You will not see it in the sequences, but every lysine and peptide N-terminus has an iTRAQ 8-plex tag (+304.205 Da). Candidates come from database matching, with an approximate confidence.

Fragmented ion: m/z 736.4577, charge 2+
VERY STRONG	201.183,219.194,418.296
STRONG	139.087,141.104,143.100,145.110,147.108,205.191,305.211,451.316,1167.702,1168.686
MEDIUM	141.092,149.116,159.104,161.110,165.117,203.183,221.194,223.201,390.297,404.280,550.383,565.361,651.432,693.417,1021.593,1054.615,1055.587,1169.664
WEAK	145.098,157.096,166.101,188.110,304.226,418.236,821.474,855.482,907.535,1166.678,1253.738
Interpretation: IFQQTVK
Assignment confidence: 0.99
PTMs: only the fixed ones
Molecular formula: C54[13C]14H114N16[15N]2O17
Monoisotopic mass: 1470.9020 Da
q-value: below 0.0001
Neutral mass: 1470.901 Da
Annotated peaks: y1 451.316, y2 550.383, y3 651.432, y5 907.535, y6 1054.615, b1 418.296, b2 565.361, b3 693.417, b4 821.474, b6 1021.593, a1 390.297, tag ion 305.211

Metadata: Sample species: Acanthochromis polyacanthus. The sample: material: whole brain; time: juvenile, 5 weeks old; extract: protein, tryptic peptides, SCX fractionated; mixed channels: control and elevated CO2 (short-term, long-term, inter-generational) for sensitive and tolerant parental phenotypes. Digestion of the proteins employed trypsin. Instrument: Q Exactive HF.